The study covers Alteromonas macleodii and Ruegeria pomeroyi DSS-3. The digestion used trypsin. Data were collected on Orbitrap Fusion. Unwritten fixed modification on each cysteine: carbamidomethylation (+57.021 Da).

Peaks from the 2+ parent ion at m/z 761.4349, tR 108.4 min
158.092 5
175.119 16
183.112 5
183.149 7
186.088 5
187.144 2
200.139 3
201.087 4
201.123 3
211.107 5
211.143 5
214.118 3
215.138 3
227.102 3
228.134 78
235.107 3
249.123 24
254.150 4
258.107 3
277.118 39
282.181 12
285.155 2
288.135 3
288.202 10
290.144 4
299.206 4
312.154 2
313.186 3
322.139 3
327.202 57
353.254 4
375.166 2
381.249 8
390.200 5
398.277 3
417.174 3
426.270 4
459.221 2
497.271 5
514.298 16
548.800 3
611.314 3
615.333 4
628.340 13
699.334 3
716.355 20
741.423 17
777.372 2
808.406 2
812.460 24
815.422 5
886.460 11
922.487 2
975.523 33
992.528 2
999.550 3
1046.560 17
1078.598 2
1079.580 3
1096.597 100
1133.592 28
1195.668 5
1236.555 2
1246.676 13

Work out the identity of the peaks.
158.092: y1-17
175.119: y1
183.112: int SL-18
183.149: int PI-28
200.139: a2
201.123: int SL
211.107: b2-17
211.143: int PI
214.118: int NV
228.134: b2
282.181: int PIA
290.144: y2
299.206: a3
313.186: int NVV
327.202: b3
381.249: int VPIA
398.277: a4
426.270: b4
548.800: y10^2
699.334: y6-17
716.355: y6
815.422: y7
886.460: y8
999.550: y9
1096.597: y10
1195.668: y11

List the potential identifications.
LNVVPIAVPSLEDR
Conf.: 99%
Likely also present: FELSAYALNPEIR (2+, m/z 761.90): b2 277.118, y2 288.202, b3 390.200, y4 514.298, y5 628.340, y6 741.423, y7 812.460, y8 975.523, y9 1046.560, y10 1133.592, y11 1246.676